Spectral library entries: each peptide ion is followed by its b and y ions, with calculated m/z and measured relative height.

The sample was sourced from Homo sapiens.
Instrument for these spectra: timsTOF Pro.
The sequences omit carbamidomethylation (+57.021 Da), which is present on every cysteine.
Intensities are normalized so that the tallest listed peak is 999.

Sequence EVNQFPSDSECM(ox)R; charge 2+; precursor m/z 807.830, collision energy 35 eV
343.161 669 <b3>
471.220 880 <b4>
618.288 999 <b5>
698.260 542 <y5>
813.287 863 <y6>
900.319 262 <y7>
997.371 559 <y8>

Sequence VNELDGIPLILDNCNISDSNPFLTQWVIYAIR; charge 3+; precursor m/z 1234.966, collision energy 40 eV
343.161 436 <b3>
734.456 337 <y6>
741.378 999 <b7>
753.927 47 <y12^2>
920.535 400 <y7>
1048.594 400 <y8>
1064.599 368 <b10>
1149.641 47 <y9>
1320.150 631 <y22^2>

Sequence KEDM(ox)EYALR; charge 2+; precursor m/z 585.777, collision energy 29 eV
359.240 974 <y3>
373.172 898 <b3>
522.303 940 <y4>
649.250 999 <b5>
651.346 932 <y5>
798.381 789 <y6>
812.313 445 <b6>
883.350 84 <b7>
913.408 353 <y7>
996.434 193 <b8>
1042.451 537 <y8>

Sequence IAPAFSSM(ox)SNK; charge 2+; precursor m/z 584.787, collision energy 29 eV
282.181 985 <b3>
495.223 338 <y4>
582.255 338 <y5>
669.287 551 <y6>
816.356 455 <y7>
821.386 503 <b8>
887.393 854 <y8>
984.445 999 <y9>
1055.483 358 <y10>

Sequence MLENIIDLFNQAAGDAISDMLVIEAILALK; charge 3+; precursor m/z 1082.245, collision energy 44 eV
245.132 443 <b2>
374.174 814 <b3>
444.318 761 <y4>
557.402 721 <y5>
601.301 999 <b5>
714.385 648 <b6>
757.482 490 <y7>
800.473 715 <y15^2>
829.412 642 <b7>
870.566 536 <y8>
886.497 939 <y17^2>
942.496 582 <b8>
957.534 576 <y19^2>
969.634 397 <y9>
1082.718 251 <y10>
1089.565 377 <b9>
1402.703 66 <b12>
1415.818 516 <y13>